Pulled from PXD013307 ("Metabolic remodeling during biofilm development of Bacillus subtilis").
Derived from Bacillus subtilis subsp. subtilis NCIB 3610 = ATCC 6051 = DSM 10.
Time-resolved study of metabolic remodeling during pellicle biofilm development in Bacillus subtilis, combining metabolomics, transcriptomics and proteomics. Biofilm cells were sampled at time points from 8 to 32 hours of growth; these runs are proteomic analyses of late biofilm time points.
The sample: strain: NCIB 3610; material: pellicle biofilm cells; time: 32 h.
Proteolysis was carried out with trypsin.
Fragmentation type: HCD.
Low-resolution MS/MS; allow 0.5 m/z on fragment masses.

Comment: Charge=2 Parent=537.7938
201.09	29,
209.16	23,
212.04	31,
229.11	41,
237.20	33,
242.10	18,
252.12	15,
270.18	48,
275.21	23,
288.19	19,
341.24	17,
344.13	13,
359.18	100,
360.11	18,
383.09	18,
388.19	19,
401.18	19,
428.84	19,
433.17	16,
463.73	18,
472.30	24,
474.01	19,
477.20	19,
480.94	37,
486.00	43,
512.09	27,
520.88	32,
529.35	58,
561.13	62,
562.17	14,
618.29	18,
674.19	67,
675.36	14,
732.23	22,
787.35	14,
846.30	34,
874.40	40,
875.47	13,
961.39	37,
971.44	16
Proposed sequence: ISSLLSDPSR (0.99)
Modifications: none
Mass error: +1.3 ppm
Explained intensity: 48%
Bonds covered: 7 of 9
Organism: Bacillus subtilis
Peak identities:
y3 359.18
y6 674.19
y5 561.13
b3-H2O 270.18
y8 874.40
y9 961.39
b2 201.09
y4 474.01
b4 401.18
y8-H2O^2+ 428.84
b3 288.19
b4-H2O 383.09
y3 M+1 360.11
y6 M+1 675.36
y7 787.35
y5 M+1 562.17
y8 M+1 875.47